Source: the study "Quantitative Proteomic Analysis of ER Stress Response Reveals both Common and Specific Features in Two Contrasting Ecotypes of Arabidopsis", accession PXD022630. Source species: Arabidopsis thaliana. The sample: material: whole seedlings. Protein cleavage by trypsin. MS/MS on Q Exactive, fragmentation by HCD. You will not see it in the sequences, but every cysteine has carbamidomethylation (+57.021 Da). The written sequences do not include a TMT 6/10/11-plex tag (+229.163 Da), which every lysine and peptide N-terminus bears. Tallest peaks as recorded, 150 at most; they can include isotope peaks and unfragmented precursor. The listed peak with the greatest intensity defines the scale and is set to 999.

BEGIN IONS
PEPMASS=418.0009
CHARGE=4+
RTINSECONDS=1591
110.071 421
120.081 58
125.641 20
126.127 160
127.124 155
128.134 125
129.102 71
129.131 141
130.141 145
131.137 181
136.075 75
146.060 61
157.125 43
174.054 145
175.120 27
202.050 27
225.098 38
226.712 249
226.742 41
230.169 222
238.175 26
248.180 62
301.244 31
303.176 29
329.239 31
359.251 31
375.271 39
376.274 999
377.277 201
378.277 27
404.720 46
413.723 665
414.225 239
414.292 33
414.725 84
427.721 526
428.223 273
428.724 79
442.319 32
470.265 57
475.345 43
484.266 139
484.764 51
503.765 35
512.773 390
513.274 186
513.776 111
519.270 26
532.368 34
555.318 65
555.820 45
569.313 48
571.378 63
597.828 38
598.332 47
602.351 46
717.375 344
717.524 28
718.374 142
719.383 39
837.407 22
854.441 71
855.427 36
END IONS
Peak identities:
* 376.274 = y1 +K
* 475.345 = y2 +V
* 238.175 = y2^2
* 532.368 = y3 +G
* 329.239 = b1 +V
* 442.319 = b2 +I
* 602.351 = b3 +C
* 717.375 = b4 +D
* 854.441 = b5 +H
* 427.721 = b5^2
* 484.266 = b6^2 +L
* 512.773 = b7^2 +G
* 569.313 = b8^2 +L
* 597.828 = b9^2 +G
* 359.251 = y1-NH3
* 503.765 = b7-H2O^2
* 301.244 = a1
* 110.071 = H immonium
* 230.169 = cleaved tag
* 126.127 = tag reporter
* 127.124 = tag reporter
* 128.134 = tag reporter
* 129.131 = tag reporter
* 130.141 = tag reporter
* 131.137 = tag reporter
* 377.277 = y1+i
* 378.277 = y1+2i
* 428.223 = b5^2+i
* 428.724 = b5^2+2i
* 484.764 = b6^2+i
* 513.274 = b7^2+i
* 513.776 = b7^2+2i
* 598.332 = b9^2+i
* 718.374 = b4+i
* 719.383 = b4+2i
Call: VICDHLGLGVK (near certain, 99%)
Mods: only the fixed ones
Chemical formula: C69[13C]8H131N17[15N]2O19S
Monoisotopic mass: 1667.9798 Da
Matched intensity: 70%
Bonds covered: 10 of 10
Precursor neutral mass: 1667.974 Da
Order not shown by the fragments: none